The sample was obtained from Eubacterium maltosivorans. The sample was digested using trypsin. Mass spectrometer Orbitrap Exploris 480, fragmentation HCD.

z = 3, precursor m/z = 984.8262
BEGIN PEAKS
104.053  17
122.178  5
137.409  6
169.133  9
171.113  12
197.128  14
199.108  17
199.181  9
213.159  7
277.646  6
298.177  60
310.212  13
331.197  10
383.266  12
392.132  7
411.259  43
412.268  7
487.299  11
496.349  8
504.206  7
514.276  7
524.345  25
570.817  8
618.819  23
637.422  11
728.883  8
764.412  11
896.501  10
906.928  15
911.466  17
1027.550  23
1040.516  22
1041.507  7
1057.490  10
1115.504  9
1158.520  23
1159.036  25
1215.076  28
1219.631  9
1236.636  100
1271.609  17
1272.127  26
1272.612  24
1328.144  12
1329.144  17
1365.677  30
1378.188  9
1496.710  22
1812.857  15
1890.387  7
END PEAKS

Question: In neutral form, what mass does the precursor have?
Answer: 2951.457 Da = 3 × (m/z − 1.00728).

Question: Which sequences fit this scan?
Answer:
  TPVIILSDGMIGQMMEPVEFNYRPSK | very strong

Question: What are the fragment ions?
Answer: 1236.64 y10; 298.18 b3; 411.26 b4; 1365.68 y11; 1215.08 y21^2; 524.35 b5; 618.82 y10^2; 1027.55 b10; 1158.52 y20^2; 1040.52 y8; 1496.71 y12; 199.11 b2; 911.47 y7; 1271.61 y22^2; 104.05 M immonium; 1812.86 y15; 906.93 y15^2; 197.13 int(PV); 310.21 int(PVI); 383.27 a4; 1328.14 y23^2; 171.11 a2; 637.42 b6; 487.30 y4; 764.41 y6; 896.50 b9; 1057.49 y18^2; 331.20 y3; 1219.63 y10-NH3; 169.13 int(PV-CO); 496.35 a5; 392.13 int(MME); 213.16 int(VI)

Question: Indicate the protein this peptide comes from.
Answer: 3-methyl-2-oxobutanoate dehydrogenase subunit VorB (CPZ25_019420, A0A4P9CEP2), residues 162 to 187.

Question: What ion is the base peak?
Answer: The peak at m/z 1236.636 belongs to y10, i.e. the last 10 residues (PVEFNYRPSK), charge 1+.